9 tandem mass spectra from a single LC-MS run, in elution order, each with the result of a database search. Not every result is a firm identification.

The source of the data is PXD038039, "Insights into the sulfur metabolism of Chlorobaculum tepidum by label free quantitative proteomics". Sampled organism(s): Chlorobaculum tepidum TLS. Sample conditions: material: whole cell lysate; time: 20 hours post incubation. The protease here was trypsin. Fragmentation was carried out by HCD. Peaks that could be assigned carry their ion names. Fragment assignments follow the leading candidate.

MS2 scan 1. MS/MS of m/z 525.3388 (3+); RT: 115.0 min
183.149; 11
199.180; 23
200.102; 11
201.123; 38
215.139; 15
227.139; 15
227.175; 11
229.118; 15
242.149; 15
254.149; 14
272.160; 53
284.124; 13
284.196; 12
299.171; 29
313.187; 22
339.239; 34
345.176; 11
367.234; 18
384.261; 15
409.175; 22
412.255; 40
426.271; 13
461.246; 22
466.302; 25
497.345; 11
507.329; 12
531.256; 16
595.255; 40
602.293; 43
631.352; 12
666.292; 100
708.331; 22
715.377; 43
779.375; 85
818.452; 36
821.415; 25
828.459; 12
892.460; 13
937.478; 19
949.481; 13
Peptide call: unidentified
Neutral mass: 1572.995 Da
Part of the spectrum fits: TGLLAWM(ox)DK (2+, m/z 525.77): b3 272.16, y3 409.18, y4 595.26, y5 666.29, y6 779.38, y7 892.46, y8 949.48

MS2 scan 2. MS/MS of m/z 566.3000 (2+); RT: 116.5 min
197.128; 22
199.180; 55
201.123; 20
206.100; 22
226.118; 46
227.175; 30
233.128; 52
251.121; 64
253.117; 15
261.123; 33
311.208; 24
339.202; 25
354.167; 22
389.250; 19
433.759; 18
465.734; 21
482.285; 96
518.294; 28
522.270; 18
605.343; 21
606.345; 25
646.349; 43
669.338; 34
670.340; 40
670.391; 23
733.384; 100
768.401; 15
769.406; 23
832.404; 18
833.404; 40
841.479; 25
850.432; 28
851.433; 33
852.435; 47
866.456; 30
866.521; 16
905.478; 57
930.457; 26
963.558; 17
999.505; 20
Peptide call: no peptide assigned
Neutral mass: 1130.585 Da

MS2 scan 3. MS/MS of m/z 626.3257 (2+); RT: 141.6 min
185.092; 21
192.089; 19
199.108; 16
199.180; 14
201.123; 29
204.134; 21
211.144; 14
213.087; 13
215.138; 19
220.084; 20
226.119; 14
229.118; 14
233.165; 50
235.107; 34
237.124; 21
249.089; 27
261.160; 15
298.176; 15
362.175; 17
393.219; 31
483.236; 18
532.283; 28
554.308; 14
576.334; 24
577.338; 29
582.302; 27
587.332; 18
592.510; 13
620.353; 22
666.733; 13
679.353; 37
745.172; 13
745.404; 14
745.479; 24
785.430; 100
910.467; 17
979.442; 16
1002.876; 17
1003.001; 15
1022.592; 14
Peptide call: none found
Neutral mass: 1250.637 Da

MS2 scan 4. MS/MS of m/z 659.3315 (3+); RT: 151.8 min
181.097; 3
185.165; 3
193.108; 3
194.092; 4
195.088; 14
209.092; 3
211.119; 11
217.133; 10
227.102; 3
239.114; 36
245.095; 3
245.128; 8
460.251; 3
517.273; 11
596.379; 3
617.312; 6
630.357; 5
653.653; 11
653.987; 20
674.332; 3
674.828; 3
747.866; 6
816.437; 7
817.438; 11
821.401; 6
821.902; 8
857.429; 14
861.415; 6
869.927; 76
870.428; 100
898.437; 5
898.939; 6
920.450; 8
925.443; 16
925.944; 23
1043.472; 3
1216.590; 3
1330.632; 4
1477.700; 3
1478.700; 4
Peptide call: no reliable match
Neutral mass: 1974.973 Da

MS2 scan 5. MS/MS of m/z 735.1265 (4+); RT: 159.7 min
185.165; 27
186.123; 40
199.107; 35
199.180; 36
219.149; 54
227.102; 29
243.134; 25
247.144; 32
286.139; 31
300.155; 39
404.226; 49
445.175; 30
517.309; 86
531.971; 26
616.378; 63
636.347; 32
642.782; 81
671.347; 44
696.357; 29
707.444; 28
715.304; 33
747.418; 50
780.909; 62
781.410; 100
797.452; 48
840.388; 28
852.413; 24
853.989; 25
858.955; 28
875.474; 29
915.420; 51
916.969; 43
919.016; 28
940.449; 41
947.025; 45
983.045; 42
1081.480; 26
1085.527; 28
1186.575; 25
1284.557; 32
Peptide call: no confident match
Neutral mass: 2936.477 Da

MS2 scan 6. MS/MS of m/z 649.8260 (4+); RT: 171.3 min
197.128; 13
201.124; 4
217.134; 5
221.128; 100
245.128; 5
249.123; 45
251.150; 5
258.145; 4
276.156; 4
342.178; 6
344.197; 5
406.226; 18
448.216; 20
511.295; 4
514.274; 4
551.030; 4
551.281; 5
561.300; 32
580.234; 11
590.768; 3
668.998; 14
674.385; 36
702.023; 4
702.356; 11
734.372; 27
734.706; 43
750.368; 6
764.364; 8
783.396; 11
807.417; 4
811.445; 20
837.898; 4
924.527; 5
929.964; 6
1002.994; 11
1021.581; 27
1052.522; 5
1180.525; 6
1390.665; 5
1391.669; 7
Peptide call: unassigned
Neutral mass: 2595.275 Da

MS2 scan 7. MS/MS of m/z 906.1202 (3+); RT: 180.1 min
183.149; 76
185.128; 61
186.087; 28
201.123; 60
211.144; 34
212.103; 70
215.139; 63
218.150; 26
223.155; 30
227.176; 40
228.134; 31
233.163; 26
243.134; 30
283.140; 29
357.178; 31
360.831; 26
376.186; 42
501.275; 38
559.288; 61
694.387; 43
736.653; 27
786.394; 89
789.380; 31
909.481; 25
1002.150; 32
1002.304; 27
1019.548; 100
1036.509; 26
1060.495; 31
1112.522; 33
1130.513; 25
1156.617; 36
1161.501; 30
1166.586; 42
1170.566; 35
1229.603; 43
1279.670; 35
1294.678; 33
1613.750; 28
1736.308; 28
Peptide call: none found
Neutral mass: 2715.339 Da

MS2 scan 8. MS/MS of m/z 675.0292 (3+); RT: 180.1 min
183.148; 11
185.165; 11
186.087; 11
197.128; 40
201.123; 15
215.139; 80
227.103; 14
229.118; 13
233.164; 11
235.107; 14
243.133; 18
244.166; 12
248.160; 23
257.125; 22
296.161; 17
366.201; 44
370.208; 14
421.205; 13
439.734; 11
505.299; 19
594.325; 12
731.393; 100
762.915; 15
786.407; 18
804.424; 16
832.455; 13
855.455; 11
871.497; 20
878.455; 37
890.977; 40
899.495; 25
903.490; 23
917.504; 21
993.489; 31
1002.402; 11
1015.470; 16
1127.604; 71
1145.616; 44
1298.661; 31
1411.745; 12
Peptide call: unknown
Neutral mass: 2022.066 Da

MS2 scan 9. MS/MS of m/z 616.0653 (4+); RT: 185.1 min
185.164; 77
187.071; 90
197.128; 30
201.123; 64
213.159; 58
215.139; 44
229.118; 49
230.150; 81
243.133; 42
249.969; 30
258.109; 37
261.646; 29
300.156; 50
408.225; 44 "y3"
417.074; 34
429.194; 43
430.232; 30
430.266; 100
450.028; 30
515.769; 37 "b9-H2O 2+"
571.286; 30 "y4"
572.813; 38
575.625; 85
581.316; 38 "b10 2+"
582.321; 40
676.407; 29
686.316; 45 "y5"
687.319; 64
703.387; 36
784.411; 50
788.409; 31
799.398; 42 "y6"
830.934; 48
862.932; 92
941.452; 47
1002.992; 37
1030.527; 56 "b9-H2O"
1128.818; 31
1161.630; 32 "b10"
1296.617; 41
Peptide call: KLRDDVFSSIIEMQLDYFNK (90%)
Calculated monoisotopic mass: 2460.2359 Da | Backbone bonds with an ion: 5 of 19 | Protein match: ABC transporter, ATP-binding protein (CT0215, Q8KFV5) | Neutral mass: 2460.232 Da